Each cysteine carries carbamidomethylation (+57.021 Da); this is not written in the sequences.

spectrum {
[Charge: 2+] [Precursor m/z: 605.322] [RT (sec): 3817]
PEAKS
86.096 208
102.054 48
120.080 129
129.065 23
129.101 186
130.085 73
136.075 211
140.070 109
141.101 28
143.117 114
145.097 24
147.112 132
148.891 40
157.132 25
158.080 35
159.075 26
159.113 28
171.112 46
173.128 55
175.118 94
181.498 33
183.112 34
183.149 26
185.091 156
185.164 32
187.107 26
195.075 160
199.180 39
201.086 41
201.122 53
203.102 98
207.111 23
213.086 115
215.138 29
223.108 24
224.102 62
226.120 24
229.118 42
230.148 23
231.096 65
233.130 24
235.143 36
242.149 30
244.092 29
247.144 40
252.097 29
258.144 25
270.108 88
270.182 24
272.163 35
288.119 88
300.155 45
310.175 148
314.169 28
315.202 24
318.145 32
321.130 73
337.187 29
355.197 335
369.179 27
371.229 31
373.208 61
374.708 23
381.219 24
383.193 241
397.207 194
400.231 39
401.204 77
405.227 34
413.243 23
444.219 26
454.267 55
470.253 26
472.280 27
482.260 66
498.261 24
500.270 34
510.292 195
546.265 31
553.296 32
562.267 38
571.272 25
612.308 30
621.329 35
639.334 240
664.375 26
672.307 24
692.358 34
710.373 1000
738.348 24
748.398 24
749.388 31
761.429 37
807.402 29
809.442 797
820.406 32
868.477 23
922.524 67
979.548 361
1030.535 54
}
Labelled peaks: 147.112 y1 | 310.175 y2 | 397.207 y3 | 510.292 y4 | 639.334 y5 | 710.373 y6 | 809.442 y7 | 405.227 y7²⁺ | 922.524 y8 | 979.548 y9 | 231.096 b2 | 288.119 b3 | 401.204 b4 | 500.270 b5 | 129.101 y1-H2O | 130.085 y1-NH3 | 621.329 y5-H2O | 692.358 y6-H2O | 213.086 b2-H2O | 270.108 b3-H2O | 383.193 b4-H2O | 482.260 b5-H2O | 553.296 b6-H2O | 102.054 a1 | 203.102 a2 | 373.208 a4 | 472.280 a5 | 143.117 int(GL-CO) | 159.075 int(TG) | 171.112 int(GL) | 173.128 int(LS-CO) | 183.112 int(LS-H2O) | 201.086 int(AE) | 201.122 int(LS) | 270.182 int(GLV) | 300.155 int(VAE) | 314.169 int(AEL) | 371.229 int(TGLV) | 86.096 L/I immonium | 136.075 Y immonium
Leading candidate: ETGLVAELSYK
Probability: 99%
PTMs: none
Formula: C54H88N12O19
Source protein: Uncharacterized protein (KIW84_040508, A0A9D5AN37)
Location: 291-301
Organism: Pisum sativum
Precursor neutral mass: 1208.629 Da

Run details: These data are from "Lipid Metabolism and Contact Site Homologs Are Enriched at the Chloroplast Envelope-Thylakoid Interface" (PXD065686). The analysed material came from Lathyrus oleraceus. Recorded for this sample: material: chloroplast membrane fraction; extract: sucrose gradient membrane fraction, in-gel tryptic digest. enzyme=trypsin. Tandem mass spectra were obtained on Orbitrap Eclipse.